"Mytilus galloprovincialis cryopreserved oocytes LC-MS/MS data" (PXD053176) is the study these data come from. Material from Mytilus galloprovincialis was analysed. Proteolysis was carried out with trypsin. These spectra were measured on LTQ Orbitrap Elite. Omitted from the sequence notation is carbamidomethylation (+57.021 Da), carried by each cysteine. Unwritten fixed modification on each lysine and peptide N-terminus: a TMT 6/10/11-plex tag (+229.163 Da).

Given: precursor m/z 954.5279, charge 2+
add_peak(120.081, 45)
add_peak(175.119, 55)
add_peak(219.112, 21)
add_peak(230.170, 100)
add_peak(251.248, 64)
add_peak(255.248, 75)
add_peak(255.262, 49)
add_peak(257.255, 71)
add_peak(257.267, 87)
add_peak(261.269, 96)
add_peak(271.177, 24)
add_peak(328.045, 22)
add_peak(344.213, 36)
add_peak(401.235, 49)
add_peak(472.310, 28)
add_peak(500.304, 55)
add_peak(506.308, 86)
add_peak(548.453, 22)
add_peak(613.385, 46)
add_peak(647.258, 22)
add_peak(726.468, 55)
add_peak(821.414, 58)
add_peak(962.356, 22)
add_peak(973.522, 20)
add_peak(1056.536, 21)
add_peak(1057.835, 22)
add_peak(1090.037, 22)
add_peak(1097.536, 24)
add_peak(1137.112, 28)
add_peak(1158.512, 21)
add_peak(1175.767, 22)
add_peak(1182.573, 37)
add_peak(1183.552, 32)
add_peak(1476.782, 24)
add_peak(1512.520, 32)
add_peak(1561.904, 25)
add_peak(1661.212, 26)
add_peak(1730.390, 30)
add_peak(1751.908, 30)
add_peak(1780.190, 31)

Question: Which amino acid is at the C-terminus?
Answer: It is arginine (R).

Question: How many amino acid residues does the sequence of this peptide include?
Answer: Residues: 15.

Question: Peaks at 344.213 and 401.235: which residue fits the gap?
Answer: The gap is 57.022, which matches glycine (G), residue mass 57.021.

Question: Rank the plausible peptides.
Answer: NGVLLFVDEADAFLR [0.99]

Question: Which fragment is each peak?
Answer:
- 120.081: imm F
- 175.119: y1
- 230.170: cleaved tag
- 271.177: y2-NH3
- 344.213: b1
- 401.235: b2
- 472.310: a3
- 500.304: b3
- 506.308: y4
- 613.385: b4
- 726.468: b5
- 821.414: y7
- 1182.573: y10

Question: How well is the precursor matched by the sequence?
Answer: Calc. m/z 954.5251, error +3.0 ppm.

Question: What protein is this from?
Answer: ATPase family AAA domain-containing protein 3A/B (MGAL_10B032973, A0A8B6EWB3), residues 399 to 413 (other genes whose proteins hold it: 1).